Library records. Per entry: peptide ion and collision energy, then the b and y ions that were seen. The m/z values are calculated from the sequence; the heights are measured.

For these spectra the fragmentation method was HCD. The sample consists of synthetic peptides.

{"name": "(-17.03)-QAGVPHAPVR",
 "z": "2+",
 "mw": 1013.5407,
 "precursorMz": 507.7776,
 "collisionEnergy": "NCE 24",
 "ms2": {"175.119": [4, "y1"],"290.172": [1, "y5(2+)"],"338.698": [100, "y6(2+)"],"339.166": [9, "b4"],"371.240": [12, "y3"],"416.743": [2, "y8(2+)"],"442.277": [12, "y4"],"573.278": [7, "b6"],"579.336": [5, "y5"],"644.315": [8, "b7"],"676.389": [51, "y6"],"840.436": [3, "b9"]}}

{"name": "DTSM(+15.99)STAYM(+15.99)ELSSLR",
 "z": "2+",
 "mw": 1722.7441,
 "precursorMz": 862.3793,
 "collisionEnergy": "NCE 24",
 "ms2": {"175.119": [25, "y1"],"217.082": [6, "b2"],"288.203": [15, "y2"],"304.114": [6, "b3"],"375.235": [38, "y3"],"451.149": [26, "b4"],"462.267": [77, "y4"],"538.181": [17, "b5"],"575.351": [24, "y5"],"593.792": [2, "y10(2+)"],"637.308": [2, "y11(2+)"],"639.229": [13, "b6"],"704.394": [35, "y6"],"710.266": [17, "b7"],"710.826": [20, "y12(2+)"],"754.342": [41, "y13(2+)"],"804.866": [5, "y14(2+)"],"851.429": [51, "y7"],"873.329": [10, "b8"],"1014.492": [100, "y8"],"1020.365": [5, "b9"],"1085.530": [78, "y9"],"1149.407": [7, "b10"],"1186.577": [44, "y10"],"1262.492": [9, "b11"],"1273.609": [67, "y11"],"1349.524": [5, "b12"],"1420.645": [6, "y12"],"1507.677": [4, "y13"]}}

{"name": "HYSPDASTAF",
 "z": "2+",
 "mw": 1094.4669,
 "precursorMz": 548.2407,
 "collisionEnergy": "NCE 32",
 "ms2": {"166.086": [92, "y1"],"237.123": [44, "y2"],"300.624": [14, "b5(2+)"],"301.130": [36, "b2"],"336.143": [32, "b6(2+)"],"338.171": [2, "y3"],"379.659": [4, "b7(2+)"],"388.162": [29, "b3"],"600.241": [100, "b5"],"671.278": [68, "b6"],"758.310": [21, "b7"],"859.358": [22, "b8"],"930.395": [20, "b9"]}}

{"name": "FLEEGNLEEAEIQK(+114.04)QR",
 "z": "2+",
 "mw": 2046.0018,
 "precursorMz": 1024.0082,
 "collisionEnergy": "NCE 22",
 "ms2": {"175.119": [28, "y1"],"261.160": [11, "b2"],"303.178": [31, "y2"],"519.245": [23, "b4"],"545.315": [26, "y3"],"673.374": [77, "y4"],"690.309": [14, "b6"],"764.889": [18, "y12(2+)"],"786.458": [43, "y5"],"803.393": [37, "b7"],"829.411": [59, "y13(2+)"],"893.932": [75, "y14(2+)"],"915.501": [44, "y6"],"932.436": [40, "b8"],"986.538": [71, "y7"],"1061.479": [23, "b9"],"1115.580": [80, "y8"],"1132.516": [23, "b10"],"1244.623": [100, "y9"],"1261.558": [29, "b11"],"1357.707": [35, "y10"],"1374.642": [27, "b12"],"1471.750": [13, "y11"],"1528.771": [36, "y12"]}}

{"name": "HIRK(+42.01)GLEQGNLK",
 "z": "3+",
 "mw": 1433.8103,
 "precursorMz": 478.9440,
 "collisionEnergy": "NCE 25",
 "ms2": {"147.113": [37, "y1"],"204.129": [2, "b3(2+)"],"251.150": [12, "b2"],"260.197": [9, "y2"],"289.182": [2, "b4(2+)"],"317.693": [4, "b5(2+)"],"374.240": [14, "y3"],"407.251": [5, "b3"],"431.261": [6, "y4"],"438.756": [26, "b7(2+)"],"502.785": [14, "b8(2+)"],"531.296": [12, "b9(2+)"],"559.320": [12, "y5"],"588.318": [100, "b10(2+)"],"592.841": [43, "y10(2+)"],"634.378": [2, "b5"],"644.860": [48, "b11(2+)"],"649.383": [68, "y11(2+)"],"858.468": [1, "y8"],"876.505": [2, "b7"]}}

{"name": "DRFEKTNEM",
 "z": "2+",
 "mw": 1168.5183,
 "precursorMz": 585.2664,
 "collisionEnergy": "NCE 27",
 "ms2": {"150.058": [10, "y1"],"272.135": [10, "b2"],"279.101": [13, "y2"],"393.144": [9, "y3"],"446.220": [18, "b7(2+)"],"494.192": [6, "y4"],"510.741": [68, "b8(2+)"],"527.753": [100, "y8(2+)"],"548.246": [65, "b4"],"622.286": [9, "y5"],"676.341": [39, "b5"],"777.389": [19, "b6"],"891.432": [28, "b7"]}}

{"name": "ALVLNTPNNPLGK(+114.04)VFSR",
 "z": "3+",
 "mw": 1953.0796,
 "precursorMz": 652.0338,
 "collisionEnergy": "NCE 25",
 "ms2": {"175.119": [2, "y1"],"185.128": [47, "b2"],"262.151": [4, "y2"],"284.197": [54, "b3"],"375.716": [1, "y5(2+)"],"397.281": [10, "b4"],"404.227": [2, "y6(2+)"],"409.219": [9, "y3"],"508.288": [9, "y4"],"509.296": [13, "y8(2+)"],"511.324": [4, "b5"],"566.317": [3, "y9(2+)"],"612.372": [5, "b6"],"623.339": [3, "y10(2+)"],"671.865": [100, "y11(2+)"],"722.389": [50, "y12(2+)"],"750.426": [4, "y5"],"779.410": [67, "y13(2+)"],"807.447": [22, "y6"],"835.952": [71, "y14(2+)"],"885.487": [34, "y15(2+)"],"920.531": [3, "y7"],"937.510": [3, "b9"],"1017.584": [14, "y8"],"1131.627": [3, "y9"],"1245.670": [1, "y10"],"1342.723": [6, "y11"]}}